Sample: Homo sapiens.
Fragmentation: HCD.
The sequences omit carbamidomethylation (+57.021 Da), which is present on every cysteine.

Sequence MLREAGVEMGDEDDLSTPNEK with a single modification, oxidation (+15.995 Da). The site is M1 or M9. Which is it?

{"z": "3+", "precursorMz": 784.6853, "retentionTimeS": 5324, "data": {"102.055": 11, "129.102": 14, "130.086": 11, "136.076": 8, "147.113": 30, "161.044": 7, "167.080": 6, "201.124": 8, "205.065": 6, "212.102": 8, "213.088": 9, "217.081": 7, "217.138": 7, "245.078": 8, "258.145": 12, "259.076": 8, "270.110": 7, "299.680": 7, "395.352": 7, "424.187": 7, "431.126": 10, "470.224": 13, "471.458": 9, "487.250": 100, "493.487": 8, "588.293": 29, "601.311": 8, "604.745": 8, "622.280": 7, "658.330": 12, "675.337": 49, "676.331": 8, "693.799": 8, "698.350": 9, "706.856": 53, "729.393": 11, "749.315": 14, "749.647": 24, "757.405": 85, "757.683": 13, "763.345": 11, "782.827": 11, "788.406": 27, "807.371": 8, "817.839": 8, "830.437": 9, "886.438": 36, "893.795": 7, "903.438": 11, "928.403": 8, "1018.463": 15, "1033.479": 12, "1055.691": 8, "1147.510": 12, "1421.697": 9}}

The modification is on M9: MLREAGVEM(ox)GDEDDLSTPNEK. Placement on M9 fits b6 at 658.330, b7 at 757.405 and b8 at 886.438; placement on M1 does not.

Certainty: high, 99%
Interpreted peaks: imm E at 102.055, y1-H2O at 129.102, y1-NH3 at 130.086, y1 at 147.113, b3++ at 201.124, int(M(ox)G) at 205.065, int(PN) at 212.102, int(DE-CO) at 217.081, a2 at 217.138, int(DE) at 245.078, y2-H2O at 258.145, y4-NH3 at 470.224, y4 at 487.250, y5 at 588.293, b5 at 601.311, b6 at 658.330, y6 at 675.337, b7 at 757.405, precursor-CH4SO+++ at 763.345, b14++ at 782.827, y7 at 788.406, b8 at 886.438, y8 at 903.438, y9 at 1018.463, b9 at 1033.479, y10 at 1147.510